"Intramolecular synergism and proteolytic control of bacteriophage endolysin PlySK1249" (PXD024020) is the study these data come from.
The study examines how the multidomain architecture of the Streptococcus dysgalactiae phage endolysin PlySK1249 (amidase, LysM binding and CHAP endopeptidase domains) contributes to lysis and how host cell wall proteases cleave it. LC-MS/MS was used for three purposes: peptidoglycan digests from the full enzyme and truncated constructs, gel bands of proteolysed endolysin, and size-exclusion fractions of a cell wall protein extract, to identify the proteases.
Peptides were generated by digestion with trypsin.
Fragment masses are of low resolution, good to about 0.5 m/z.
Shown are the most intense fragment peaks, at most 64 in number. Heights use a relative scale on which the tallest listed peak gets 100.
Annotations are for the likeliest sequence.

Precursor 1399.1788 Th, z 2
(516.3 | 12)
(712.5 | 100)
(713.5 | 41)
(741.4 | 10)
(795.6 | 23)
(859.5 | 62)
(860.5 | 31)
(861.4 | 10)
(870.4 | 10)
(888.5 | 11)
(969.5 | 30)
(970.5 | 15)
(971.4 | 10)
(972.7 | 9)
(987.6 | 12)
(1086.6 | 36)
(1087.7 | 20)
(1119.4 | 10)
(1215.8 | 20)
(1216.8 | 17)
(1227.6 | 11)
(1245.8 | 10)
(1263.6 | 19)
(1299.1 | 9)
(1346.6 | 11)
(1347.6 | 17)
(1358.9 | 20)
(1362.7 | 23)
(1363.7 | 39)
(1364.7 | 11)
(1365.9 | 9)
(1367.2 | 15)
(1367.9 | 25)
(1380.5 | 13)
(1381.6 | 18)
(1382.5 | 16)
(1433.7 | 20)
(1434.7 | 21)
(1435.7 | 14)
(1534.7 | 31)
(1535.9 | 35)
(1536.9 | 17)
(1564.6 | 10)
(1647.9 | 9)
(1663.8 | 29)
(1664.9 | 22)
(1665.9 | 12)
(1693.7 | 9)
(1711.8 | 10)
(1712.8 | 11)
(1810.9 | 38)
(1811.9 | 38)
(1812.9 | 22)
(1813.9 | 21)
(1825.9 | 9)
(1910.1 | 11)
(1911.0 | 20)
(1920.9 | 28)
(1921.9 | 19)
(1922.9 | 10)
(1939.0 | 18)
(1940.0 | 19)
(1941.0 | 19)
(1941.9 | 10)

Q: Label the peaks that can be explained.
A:
| m/z | ion |
|---|---|
| 516.3 | y(4) |
| 712.5 | y(6) +PV |
| 859.5 | y(7) +M(+15.99) |
| 972.7 | y(8) +I |
| 1086.6 | y(9) +N |
| 1215.8 | y(10) +E |
| 1362.7 | y(11) +M(+15.99) |
| 1433.7 | y(12) +A |
| 1534.7 | y(13) +T |
| 1663.8 | y(14) +E |
| 1810.9 | y(15) +F |
| 1299.1 | y(23)++ |
| 888.5 | b(9) |
| 987.6 | b(10) +V |
| 1263.6 | b(12) +FE |
| 1435.7 | b(14) +TA |
| 1711.8 | b(16) +M(+15.99)E |
| 1825.9 | b(17) +N |
| 1939.0 | b(18) +I |
| 741.4 | b(8)-H2O |
| 870.4 | b(9)-H2O |
| 969.5 | b(10)-H2O |
| 1346.6 | b(13)-H2O |
| 1564.6 | b(15)-H2O |
| 1693.7 | b(16)-H2O |
| 1920.9 | b(18)-H2O |
| 713.5 | y(6) M+1 |
| 860.5 | y(7) M+1 |
| 970.5 | b(10)-H2O M+1 |
| 1087.7 | y(9) M+1 |
| 1216.8 | y(10) M+1 |
| 1434.7 | y(12) M+1 |
| 1535.9 | y(13) M+1 |
| 1664.9 | y(14) M+1 |
| 1712.8 | b(16) M+1 |
| 1811.9 | y(15) M+1 |
| 1921.9 | b(18)-H2O M+1 |
| 1940.0 | b(18) M+1 |

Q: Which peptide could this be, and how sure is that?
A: EATGTDALEVFETAM(+15.99)ENIM(+15.99)PVLEVR - high

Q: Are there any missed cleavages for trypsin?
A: No.